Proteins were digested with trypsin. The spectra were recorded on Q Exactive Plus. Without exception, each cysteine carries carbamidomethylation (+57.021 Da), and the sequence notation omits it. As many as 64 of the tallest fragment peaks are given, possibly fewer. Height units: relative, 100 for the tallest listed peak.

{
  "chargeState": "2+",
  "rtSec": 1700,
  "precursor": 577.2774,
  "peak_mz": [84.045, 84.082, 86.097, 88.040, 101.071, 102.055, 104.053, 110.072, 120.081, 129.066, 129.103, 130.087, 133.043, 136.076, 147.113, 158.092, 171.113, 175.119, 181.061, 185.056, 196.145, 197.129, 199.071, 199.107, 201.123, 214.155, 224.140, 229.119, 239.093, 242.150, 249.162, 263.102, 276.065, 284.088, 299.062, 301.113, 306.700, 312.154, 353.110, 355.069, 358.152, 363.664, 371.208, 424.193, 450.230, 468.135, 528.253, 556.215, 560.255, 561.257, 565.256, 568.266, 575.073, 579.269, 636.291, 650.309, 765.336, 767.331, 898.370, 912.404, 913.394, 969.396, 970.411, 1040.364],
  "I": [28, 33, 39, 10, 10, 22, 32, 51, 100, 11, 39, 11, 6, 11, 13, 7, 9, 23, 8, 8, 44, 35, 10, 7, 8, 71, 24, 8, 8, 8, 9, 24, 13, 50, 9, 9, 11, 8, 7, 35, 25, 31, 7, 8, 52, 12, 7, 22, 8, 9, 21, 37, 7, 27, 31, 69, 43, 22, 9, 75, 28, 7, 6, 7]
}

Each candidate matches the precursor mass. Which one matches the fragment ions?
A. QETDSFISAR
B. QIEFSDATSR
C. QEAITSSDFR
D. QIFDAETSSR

D, which is QIFDAETSSR. The matched b and y ions number 1 for A, 4 for B, 1 for C and 7 for D.

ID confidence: very strong
Annotation: 175.119 is y1 +R | 450.230 is y4 +TSS | 579.269 is y5 +E | 650.309 is y6 +A | 765.336 is y7 +D | 912.404 is y8 +F | 242.150 is b2 +QI | 158.092 is y1-NH3 | 561.257 is y5-H2O | 224.140 is b2-H2O | 371.208 is b3-H2O | 101.071 is a1 | 214.155 is a2 | 568.266 is p-H2O^2 | 263.102 is int FD | 84.045 is Imm-E-H2O | 86.097 is Imm-L/I | 88.040 is Imm-D | 102.055 is Imm-E | 120.081 is Imm-F